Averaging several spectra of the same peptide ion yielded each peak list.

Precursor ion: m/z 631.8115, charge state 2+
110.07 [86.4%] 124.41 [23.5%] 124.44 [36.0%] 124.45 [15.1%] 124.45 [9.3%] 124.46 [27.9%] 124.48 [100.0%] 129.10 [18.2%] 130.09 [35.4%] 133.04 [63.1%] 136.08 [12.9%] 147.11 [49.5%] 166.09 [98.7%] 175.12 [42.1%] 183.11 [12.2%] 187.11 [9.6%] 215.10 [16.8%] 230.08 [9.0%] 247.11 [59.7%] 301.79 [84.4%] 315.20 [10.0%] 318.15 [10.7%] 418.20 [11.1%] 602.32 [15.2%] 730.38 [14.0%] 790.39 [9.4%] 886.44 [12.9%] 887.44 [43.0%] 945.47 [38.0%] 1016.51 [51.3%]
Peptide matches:
  VM[Oxidation]ASQQALQDR, 0.99
PTMs: oxidation on M2 | Formula: C50H87N17O19S | Cleavages seen: 6 of 10 | Protein: Protease 2 (ptrB, P24555) | Taxon: Escherichia coli | Order not shown by the fragments: V1-M2, S4-Q5, A7-L8, Q9-D10
Assignments:
ion	m/z
y1 +R	175.12
y3 +QD	418.20
y5 +AL	602.32
y6 +Q	730.38
y8 +SQ	945.47
y9 +A	1016.51
b2 +VM[Oxidation]	247.11
b3 +A	318.15
b2-CH4SO	183.11

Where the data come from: Taxon: Escherichia coli. Fragmentation used: HCD.